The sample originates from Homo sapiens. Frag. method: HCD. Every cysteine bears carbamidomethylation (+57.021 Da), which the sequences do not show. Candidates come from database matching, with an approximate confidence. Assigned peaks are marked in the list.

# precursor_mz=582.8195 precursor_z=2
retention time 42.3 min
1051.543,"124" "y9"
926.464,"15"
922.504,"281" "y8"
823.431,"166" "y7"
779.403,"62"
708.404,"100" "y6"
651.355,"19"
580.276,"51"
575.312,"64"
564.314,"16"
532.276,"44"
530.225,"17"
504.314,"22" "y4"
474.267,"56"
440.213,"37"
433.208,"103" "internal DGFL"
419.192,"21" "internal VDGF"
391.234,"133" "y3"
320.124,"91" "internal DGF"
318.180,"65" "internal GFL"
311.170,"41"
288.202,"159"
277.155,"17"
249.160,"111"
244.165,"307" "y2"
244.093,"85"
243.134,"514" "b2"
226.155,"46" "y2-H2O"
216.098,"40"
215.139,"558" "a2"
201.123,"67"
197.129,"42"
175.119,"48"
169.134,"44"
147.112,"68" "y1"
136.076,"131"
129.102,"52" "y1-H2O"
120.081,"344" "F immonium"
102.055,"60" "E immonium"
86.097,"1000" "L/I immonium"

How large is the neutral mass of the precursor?
Neutral mass = 2 × (m/z − 1.00728) = 1163.624 Da.

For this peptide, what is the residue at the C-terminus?
It is lysine (K).

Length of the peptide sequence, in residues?
Number of residues: 10.

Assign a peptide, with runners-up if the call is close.
IEVDGFLFPK
Conf.: secure

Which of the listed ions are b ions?
b2.

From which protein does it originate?
Sterol 26-hydroxylase, mitochondrial (CYP27A1, Q02318), residues 411 to 420.

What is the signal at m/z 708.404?
The signal at m/z 708.404 corresponds to y6, namely the last 6 residues (GFLFPK), charge 1+.